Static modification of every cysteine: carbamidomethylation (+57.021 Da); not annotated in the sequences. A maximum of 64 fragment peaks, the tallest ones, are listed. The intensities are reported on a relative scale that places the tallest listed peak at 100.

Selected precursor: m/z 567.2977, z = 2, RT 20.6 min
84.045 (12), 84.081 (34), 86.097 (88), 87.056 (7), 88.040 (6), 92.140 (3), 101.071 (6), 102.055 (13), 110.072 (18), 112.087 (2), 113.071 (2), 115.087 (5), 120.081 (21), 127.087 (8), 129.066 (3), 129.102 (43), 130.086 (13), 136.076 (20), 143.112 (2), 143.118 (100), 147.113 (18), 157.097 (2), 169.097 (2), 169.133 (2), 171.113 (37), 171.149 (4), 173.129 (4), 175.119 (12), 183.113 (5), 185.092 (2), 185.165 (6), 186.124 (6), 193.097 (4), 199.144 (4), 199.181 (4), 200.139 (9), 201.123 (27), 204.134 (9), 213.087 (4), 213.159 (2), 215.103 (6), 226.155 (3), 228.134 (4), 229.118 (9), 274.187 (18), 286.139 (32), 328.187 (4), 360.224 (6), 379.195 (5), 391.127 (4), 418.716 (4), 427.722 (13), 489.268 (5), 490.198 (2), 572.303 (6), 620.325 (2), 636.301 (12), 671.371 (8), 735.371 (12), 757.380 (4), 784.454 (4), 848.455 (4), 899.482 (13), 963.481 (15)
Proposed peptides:
1. AVDLVM[Oxidation]ENVK (99%)
Mods: oxidation on M6
Calculated mass: 1132.5798 Da
Explained intensity: 72%
Bond coverage: 7 of 9
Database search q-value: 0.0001
Measured neutral mass: 1132.581 Da
Stretches of unproven order: A1-V2, N8-V9
Interpreted peaks: {"84.045": "imm. E-H2O", "84.081": "imm. K-NH3", "86.097": "imm. L/I", "87.056": "imm. N", "88.040": "imm. D", "102.055": "imm. E", "129.102": "y1-H2O", "130.086": "y1-NH3", "143.118": "a2", "147.113": "y1", "171.113": "b2", "185.165": "internal LV-CO", "201.123": "internal DL-CO", "213.159": "internal LV", "215.103": "internal VD", "229.118": "internal DL", "286.139": "b3", "328.187": "internal VDL", "360.224": "y3", "391.127": "internal M[Oxidation]EN", "489.268": "y4", "490.198": "internal VM[Oxidation]EN", "572.303": "y5-CH4SO", "636.301": "y5", "671.371": "y6-CH4SO", "735.371": "y6", "784.454": "y7-CH4SO", "848.455": "y7", "899.482": "y8-CH4SO", "963.481": "y8"}

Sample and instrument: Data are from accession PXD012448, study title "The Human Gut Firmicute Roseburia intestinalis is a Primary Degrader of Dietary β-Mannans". The biological material was derived from Roseburia intestinalis L1-82. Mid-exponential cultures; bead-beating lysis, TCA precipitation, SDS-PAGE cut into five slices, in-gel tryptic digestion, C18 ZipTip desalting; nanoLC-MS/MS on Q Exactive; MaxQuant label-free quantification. Recorded for this sample: strain: L1-82; genome: PRJNA30005; medium: YCFA with 0.5% glucose; time: mid-exponential phase. Digested with trypsin. Instrument = Q Exactive; fragmentation = HCD.